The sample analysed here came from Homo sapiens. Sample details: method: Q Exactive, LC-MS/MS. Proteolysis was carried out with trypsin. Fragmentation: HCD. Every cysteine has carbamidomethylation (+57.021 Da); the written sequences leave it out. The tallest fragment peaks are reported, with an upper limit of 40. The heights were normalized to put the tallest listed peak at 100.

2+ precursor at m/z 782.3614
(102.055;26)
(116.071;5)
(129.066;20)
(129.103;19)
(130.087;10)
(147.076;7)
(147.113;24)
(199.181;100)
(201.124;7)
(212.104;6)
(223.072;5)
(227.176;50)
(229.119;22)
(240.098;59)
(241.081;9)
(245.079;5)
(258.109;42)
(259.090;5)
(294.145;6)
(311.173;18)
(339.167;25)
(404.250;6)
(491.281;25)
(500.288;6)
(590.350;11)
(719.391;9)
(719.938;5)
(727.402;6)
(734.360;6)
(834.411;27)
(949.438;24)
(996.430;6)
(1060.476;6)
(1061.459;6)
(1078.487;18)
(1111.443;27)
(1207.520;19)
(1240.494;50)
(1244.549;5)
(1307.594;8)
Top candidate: EQVEEDN[Deamidated]EVSSGLK [high]
Mods: deamidation on N7
Elemental formula: C63H102N16O30
Error: +8.6 ppm
Matched intensity: 55%
Backbone bonds with an ion: 10 of 13
From protein: Golgin subfamily B member 1 (GOLGB1, Q14789)
Protein positions: 947-960
Measured neutral mass: 1562.708 Da
Stretches of unproven order: E1-Q2, S11-L13
Assignments: y1 = 147.113; y4 = 404.250; y5 = 491.281; y6 = 590.350; y7 = 719.391; y8 = 834.411; y9 = 949.438; y10 = 1078.487; y11 = 1207.520; b2 = 258.109; y1-H2O = 129.103; y1-NH3 = 130.087; y10-H2O = 1060.476; y10-NH3 = 1061.459; b2-H2O = 240.098; b2-NH3 = 241.081; b3-H2O = 339.167; a1 = 102.055; int. VE-CO = 201.124; int. VE = 229.119; int. ED = 245.079; int. EE = 259.090